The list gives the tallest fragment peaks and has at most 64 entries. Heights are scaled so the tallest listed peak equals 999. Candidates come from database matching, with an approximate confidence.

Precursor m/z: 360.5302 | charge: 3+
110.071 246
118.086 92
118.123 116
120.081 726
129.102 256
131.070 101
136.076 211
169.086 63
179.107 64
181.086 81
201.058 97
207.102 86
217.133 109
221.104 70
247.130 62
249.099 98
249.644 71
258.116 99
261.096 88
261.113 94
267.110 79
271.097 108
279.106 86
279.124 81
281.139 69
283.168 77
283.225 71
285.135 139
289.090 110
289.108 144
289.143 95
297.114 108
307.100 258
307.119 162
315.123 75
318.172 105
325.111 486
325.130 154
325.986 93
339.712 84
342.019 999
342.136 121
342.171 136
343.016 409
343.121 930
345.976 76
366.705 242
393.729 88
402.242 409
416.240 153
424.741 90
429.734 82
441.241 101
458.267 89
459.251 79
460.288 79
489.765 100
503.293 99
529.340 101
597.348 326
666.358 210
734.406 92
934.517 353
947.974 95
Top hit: TPFHHRVSV
Confidence: 0.99
Also possible: none close
Precursor error: +1.4 ppm | Share of listed intensity explained: 16% | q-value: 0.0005 | From protein: Mediator of RNA polymerase II transcription subunit 13 (MED13, Q9UHV7) | Residues: 474-482 | Organism: Homo sapiens | Observed mass: 1078.569 Da | Stretches of unproven order: R6-S8
Peak annotations: 118.086 is y1 | 460.288 is y4 | 597.348 is y5 | 734.406 is y6 | 441.241 is y7 2+ | 489.765 is y8 2+ | 110.071 is immonium H | 120.081 is immonium F

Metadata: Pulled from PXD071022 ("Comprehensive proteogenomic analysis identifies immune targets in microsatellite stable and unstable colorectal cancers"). Sample source (organism): Homo sapiens. Sample conditions: material: primary tumor tissue (large intestine); clinical group: mucinous adenocarcinoma; extract: HLA class I peptides (W6/32 immunoprecipitation). There was no protease digestion in this experiment. The spectra were recorded on Orbitrap Ascend.